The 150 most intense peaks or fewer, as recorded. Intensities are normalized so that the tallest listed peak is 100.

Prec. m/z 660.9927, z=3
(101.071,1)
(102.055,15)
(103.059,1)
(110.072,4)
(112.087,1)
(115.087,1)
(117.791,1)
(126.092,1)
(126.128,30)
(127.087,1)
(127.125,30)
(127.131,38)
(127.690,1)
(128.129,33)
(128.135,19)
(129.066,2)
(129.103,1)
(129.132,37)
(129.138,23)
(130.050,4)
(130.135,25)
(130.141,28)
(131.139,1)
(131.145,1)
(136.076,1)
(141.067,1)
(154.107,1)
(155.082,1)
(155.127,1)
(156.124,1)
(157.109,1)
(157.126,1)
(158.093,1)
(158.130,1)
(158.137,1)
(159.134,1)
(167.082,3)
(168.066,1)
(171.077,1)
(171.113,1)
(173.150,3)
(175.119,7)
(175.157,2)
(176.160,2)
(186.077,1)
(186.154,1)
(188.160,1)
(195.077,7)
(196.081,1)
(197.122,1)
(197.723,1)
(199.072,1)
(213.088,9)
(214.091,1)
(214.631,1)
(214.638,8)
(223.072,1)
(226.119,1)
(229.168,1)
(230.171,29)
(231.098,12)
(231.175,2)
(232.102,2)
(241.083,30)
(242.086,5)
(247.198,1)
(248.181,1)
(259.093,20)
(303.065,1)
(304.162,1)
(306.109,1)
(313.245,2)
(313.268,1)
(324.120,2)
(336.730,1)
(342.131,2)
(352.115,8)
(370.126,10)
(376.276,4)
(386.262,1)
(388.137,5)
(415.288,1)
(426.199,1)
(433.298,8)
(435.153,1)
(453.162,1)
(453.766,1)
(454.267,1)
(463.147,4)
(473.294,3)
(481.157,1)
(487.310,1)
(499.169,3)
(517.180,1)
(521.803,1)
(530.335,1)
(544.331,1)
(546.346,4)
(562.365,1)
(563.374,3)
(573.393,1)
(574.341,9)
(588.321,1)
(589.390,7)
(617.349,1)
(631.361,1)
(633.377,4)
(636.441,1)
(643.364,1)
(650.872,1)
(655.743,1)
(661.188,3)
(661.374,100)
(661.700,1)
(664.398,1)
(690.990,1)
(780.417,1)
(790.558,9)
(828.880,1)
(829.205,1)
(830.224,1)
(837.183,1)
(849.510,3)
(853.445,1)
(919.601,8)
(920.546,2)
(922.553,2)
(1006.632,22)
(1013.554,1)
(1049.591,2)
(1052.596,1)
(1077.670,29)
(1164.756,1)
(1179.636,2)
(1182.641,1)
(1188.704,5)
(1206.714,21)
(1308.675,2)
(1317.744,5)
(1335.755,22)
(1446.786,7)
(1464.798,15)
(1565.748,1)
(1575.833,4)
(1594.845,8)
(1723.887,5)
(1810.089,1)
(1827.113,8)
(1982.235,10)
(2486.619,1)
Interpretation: EEEEEEEASEK(tmt)GK(tmt)
P(correct): 0.99
Next best: none in contention
Calculated mass: 1979.9577 Da; Mass error: -0.7 ppm; Intensity explained: 66%; Backbone bonds with an ion: 11 of 12; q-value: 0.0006; Source protein: Pre-mRNA-splicing factor ATP-dependent RNA helicase DHX16 (DHX16, O60231); Protein positions: 133-145; Taxon: Homo sapiens; Precursor neutral mass: 1979.956 Da
Fragment assignments: [(376.276, "y1+"), (433.298, "y2+"), (790.558, "y3+"), (919.601, "y4+"), (1006.632, "y5+"), (1077.670, "y6+"), (1206.714, "y7+"), (1335.755, "y8+"), (1464.798, "y9+"), (259.093, "b2+"), (388.137, "b3+"), (517.180, "b4+"), (415.288, "y2-H2O+"), (530.335, "y6-H2O++"), (1188.704, "y7-H2O+"), (1317.744, "y8-H2O+"), (1446.786, "y9-H2O+"), (1575.833, "y10-H2O+"), (241.083, "b2-H2O+"), (370.126, "b3-H2O+"), (499.169, "b4-H2O+"), (102.055, "a1+"), (231.098, "a2+"), (487.310, "internal-EK(tmt)"), (544.331, "internal-EK(tmt)G"), (574.341, "internal-SEK(tmt)"), (631.361, "internal-SEK(tmt)G"), (230.171, "whole tag"), (126.128, "tag reporter"), (127.125, "tag reporter"), (127.131, "tag reporter"), (128.129, "tag reporter"), (128.135, "tag reporter"), (129.132, "tag reporter"), (129.138, "tag reporter"), (130.135, "tag reporter"), (130.141, "tag reporter"), (131.139, "tag reporter"), (131.145, "tag reporter"), (103.059, "a1+ isotope"), (231.175, "whole tag isotope"), (232.102, "a2+ isotope"), (242.086, "b2-H2O+ isotope")]

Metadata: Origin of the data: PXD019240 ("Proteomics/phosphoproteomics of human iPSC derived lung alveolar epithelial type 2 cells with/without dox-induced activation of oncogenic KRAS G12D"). The sample was taken from Homo sapiens. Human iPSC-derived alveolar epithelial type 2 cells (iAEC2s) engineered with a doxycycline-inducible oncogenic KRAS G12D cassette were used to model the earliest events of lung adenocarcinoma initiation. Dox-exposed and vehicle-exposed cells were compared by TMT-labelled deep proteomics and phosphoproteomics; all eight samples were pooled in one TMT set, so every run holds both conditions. Conditions of this sample: strain: iPSC line with NKX2-1 GFP and SFTPC tdTomato reporters; material: iPSC-derived alveolar epithelial type 2 cells; genotype: doxycycline-inducible KRAS G12D in AAVS1; extract: whole proteome; tmt mix: doxycycline vs vehicle. The digestion used trypsin. Instrument | Q Exactive HF-X. Where isotope peaks gave a fragment's charge, it was converted to its singly charged m/z.